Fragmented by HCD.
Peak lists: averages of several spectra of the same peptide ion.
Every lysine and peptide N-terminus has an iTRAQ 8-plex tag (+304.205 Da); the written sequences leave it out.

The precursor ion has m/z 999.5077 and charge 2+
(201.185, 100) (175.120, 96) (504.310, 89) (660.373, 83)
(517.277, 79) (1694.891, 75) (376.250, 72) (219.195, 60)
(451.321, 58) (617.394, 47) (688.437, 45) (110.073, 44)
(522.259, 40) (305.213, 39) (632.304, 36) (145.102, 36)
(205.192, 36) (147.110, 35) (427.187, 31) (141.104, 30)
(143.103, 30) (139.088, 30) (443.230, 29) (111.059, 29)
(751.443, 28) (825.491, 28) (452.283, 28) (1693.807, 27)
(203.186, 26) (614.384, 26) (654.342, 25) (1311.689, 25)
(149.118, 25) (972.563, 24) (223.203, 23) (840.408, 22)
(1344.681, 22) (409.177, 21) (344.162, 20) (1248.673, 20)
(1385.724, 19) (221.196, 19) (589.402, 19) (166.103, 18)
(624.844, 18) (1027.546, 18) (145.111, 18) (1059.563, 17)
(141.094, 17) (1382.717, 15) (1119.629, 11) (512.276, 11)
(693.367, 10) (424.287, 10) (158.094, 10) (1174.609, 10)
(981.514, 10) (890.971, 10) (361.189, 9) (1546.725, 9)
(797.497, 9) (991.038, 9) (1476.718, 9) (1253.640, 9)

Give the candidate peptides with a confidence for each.
FSDGEVSVQIN[Deamidated]ENVR (98%)

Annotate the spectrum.
175.120 y(1) +R; 517.277 y(4) +ENV; 632.304 y(5) +N[Deamidated]; 1059.563 y(9); 1344.681 y(12) +GEV; 1546.725 y(14) +SD; 452.283 b(1) +F; 654.342 b(3) +SD; 840.408 b(5) +GE; 1253.640 b(9); 158.094 y(1)-NH3; 693.367 b(4)-H2O; 424.287 a(1); 305.213 tag ion

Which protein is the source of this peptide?
Ribose-phosphate pyrophosphokinase (prs, P0A717), residues 35 to 49.

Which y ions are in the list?
y1, y4, y5, y9, y12 and y14.

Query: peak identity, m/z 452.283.
That peak, m/z 452.283, is b(1): the first residue (F), charge 1+.

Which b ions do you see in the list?
b1, b3, b5 and b9.